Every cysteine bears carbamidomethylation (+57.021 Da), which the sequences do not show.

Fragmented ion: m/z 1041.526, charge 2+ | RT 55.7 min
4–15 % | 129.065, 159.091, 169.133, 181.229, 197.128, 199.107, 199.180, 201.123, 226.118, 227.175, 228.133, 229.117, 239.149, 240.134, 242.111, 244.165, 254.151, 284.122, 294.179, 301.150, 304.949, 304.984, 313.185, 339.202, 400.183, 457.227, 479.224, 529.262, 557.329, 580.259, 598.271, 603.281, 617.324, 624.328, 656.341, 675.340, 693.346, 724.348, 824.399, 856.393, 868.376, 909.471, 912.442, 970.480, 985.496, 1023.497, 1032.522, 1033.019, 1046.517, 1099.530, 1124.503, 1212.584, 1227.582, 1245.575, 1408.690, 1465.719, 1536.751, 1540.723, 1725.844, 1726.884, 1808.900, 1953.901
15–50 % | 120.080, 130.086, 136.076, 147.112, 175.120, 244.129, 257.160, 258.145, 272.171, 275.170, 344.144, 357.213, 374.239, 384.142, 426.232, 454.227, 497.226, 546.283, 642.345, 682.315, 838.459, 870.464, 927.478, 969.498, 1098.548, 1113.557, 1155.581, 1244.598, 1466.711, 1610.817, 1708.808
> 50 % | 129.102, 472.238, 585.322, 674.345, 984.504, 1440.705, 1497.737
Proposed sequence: KDIDLGPVMEGGPVGAGDVQK
Est. probability: 99%
Modifications: none | Chemical formula: C89H148N24O31S | Theoretical neutral mass: 2081.0463 Da | Bonds covered: 16 of 20 | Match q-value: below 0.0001 | Taxon: Mus musculus | Order not fixed by the main ion series: K1-D2, P7-V8, P13-V14, G17-D18
Annotated peaks:
mz,ion
1497.737,y16+
674.345,y7+
1440.705,y15+
129.102,y1-H2O+
984.504,y11+
472.238,b4+
585.322,b5+
1244.598,y13+
357.213,b3+
642.345,b6+
1113.557,y12+
258.145,y2-NH3+
244.129,b2+
870.464,y9+
1610.817,y17+
838.459,b8+
1098.548,b10+
454.227,b4-H2O+
969.498,b9+
275.170,y2+
546.283,y5+
374.239,y3+
147.112,y1+
1155.581,b11+
1708.808,b18+
927.478,y10+
344.144,internal DID
257.160,y2-H2O+
130.086,y1-NH3+
529.262,y5-NH3+
1408.690,b14+
557.329,a5+
226.118,b2-H2O+
197.128,internal PV
1465.719,b15+
1212.584,b12+
228.133,internal VQ
169.133,internal PV-CO
1725.844,y18+
617.324,y6+
229.117,internal DI
400.183,internal GDVQ
1536.751,b16+
1033.019,precursor-NH3++
201.123,internal DI-CO
339.202,b3-H2O+
624.328,b6-H2O+
656.341,y7-H2O+
909.471,y10-H2O+
1227.582,y13-NH3+
457.227,internal DIDL
1032.522,precursor-H2O++
129.065,internal GA

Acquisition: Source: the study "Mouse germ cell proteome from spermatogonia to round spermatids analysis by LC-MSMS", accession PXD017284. This sample is of Mus musculus origin. Sample details: material: male germ cells; time: round spermatids; fraction: fraction 1. Digestion protease: trypsin. Instrument: Q Exactive HF; fragmentation: HCD.